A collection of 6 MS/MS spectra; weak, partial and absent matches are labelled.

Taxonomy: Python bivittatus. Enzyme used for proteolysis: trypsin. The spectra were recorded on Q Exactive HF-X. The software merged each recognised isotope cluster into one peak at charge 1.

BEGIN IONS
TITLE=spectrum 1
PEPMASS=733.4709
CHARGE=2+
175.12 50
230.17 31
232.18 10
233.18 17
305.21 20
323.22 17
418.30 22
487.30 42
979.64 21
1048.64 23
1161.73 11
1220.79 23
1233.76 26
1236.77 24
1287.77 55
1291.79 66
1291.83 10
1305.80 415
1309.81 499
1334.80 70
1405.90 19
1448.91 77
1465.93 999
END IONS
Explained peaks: 175.12: y1 +R; 487.30: y4 +LQA; 1048.64: y6 +K(+304.21)E; 418.30: b1 +(+304.21)-I; 979.64: b3 +K(+304.21)E; 1220.79: b5 +LQ; 1291.83: b6 +A; 1465.93: parent; 305.21: cleaved tag
Candidate: (+304.21)-IK(+304.21)ELQAR
P(correct): 50%
Runners-up: (+304.21)-LK(+304.21)ELQAR (40%)
I/L variants: identical fragment masses.

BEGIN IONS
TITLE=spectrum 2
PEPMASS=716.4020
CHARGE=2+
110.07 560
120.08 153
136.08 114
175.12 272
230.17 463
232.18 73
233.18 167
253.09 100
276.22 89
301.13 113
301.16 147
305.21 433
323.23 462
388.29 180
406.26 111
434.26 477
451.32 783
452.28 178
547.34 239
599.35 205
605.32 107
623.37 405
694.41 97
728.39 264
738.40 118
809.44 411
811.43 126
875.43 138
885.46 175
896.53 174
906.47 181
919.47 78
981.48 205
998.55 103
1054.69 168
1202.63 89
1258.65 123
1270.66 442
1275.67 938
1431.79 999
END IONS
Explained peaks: 451.32: y1 +K(+304.21); 623.37: y3 +GD; 738.40: y4 +D; 885.46: y5 +F; 998.55: y6 +I; 434.26: b1 +(+304.21)-E; 547.34: b2 +I; 694.41: b3 +F; 809.44: b4 +D; 981.48: b6 +GD; 406.26: a1; 1431.79: parent; 120.08: imm. F; 305.21: cleaved tag
Candidate: (+304.21)-EIFDGDK(+304.21)
P(correct): 99%
Backbone bonds with an ion: 5 of 6 | Residues the ladder does not order: G5-D6

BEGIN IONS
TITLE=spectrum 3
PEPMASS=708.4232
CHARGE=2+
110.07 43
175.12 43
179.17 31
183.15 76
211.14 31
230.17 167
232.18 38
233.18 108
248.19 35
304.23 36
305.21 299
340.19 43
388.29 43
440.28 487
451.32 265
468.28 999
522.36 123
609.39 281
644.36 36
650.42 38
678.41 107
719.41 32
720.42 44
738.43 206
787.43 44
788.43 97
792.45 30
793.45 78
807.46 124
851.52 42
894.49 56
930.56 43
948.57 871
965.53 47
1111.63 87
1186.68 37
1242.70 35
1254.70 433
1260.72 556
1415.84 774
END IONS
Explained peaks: 451.32: y1 +K(+304.21); 522.36: y2 +A; 609.39: y3 +S; 738.43: y4 +E; 851.52: y5 +I; 948.57: y6 +P; 468.28: b1 +(+304.21)-Y; 678.41: b3 +PI; 807.46: b4 +E; 894.49: b5 +S; 965.53: b6 +A; 720.42: y4-H2O; 930.56: y6-H2O; 440.28: a1; 650.42: a3; 1415.84: parent; 183.15: int(PI-CO); 211.14: int(PI); 340.19: int(PIE); 305.21: cleaved tag
Candidate: (+304.21)-YPIESAK(+304.21)
P(correct): 99%
Backbone bonds with an ion: 6 of 6 | Residues the ladder does not order: none

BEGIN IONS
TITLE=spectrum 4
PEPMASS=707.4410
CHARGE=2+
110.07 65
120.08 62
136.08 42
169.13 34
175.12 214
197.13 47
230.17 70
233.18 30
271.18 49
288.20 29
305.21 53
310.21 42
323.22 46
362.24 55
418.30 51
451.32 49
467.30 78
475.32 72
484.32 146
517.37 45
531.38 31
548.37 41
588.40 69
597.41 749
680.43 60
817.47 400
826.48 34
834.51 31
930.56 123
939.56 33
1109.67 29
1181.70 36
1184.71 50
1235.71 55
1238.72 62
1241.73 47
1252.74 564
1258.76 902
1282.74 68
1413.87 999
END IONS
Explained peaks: 175.12: y1 +R; 288.20: y2 +L; 484.32: y4 +PV; 597.41: y5 +I; 826.48: y7 +ND; 939.56: y8 +I; 362.24: b1 +(+304.21)-G; 475.32: b2 +L; 588.40: b3 +I; 817.47: b5 +ND; 930.56: b6 +I; 271.18: y2-NH3; 467.30: y4-NH3; 1413.87: parent; 310.21: int(IPV); 305.21: cleaved tag
Candidate: (+304.21)-GLINDIPVLR
P(correct): 99%
Backbone bonds with an ion: 7 of 9 | Residues the ladder does not order: N4-D5, P7-V8

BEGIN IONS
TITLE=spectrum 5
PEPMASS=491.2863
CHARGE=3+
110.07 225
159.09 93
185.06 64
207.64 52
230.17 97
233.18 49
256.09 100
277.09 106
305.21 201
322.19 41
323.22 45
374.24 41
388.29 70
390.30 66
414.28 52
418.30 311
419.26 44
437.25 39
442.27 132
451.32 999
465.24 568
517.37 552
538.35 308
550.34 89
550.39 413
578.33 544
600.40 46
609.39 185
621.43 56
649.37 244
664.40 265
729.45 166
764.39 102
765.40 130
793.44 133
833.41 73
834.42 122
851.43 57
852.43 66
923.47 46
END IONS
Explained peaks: 451.32: y1 +K(+304.21); 550.39: y2 +V; 621.43: y3 +A; 465.24: b1 +(+304.21)-C(+57.02); 578.33: b2 +L; 649.37: b3 +A; 764.39: b4 +D; 851.43: b5 +S; 833.41: b5-H2O; 437.25: a1; 550.34: a2; 305.21: cleaved tag
Candidate: (+304.21)-C(+57.02)LADSAVK(+304.21)
P(correct): 99%
Backbone bonds with an ion: 7 of 7 | Residues the ladder does not order: none

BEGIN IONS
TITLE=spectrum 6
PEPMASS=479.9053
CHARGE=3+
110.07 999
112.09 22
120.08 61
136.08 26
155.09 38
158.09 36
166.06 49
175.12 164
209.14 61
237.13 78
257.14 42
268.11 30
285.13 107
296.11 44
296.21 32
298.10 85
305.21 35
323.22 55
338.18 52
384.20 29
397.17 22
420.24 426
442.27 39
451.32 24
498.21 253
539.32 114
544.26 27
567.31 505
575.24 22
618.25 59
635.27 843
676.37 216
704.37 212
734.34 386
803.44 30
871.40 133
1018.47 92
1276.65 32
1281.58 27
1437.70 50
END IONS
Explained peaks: 175.12: y1 +R; 338.18: y2 +Y; 498.21: y3 +C(+57.02); 635.27: y4 +H; 734.34: y5 +V; 871.40: y6 +H; 1018.47: y7 +F; 420.24: b1 +(+304.21)-D; 567.31: b2 +F; 704.37: b3 +H; 803.44: b4 +V; 158.09: y1-NH3; 618.25: y4-NH3; 539.32: a2; 676.37: a3; 1437.70: parent; 209.14: int(HV-CO); 237.13: int(HV); 257.14: int(FH-CO); 285.13: int(FH); 298.10: int(HC(+57.02)); 384.20: int(FHV); 397.17: int(VHC(+57.02)); 110.07: imm. H; 112.09: imm. R-NH3; 120.08: imm. F; 136.08: imm. Y; 305.21: cleaved tag
Candidate: (+304.21)-DFHVHC(+57.02)YR
P(correct): 99%
Backbone bonds with an ion: 7 of 7 | Residues the ladder does not order: none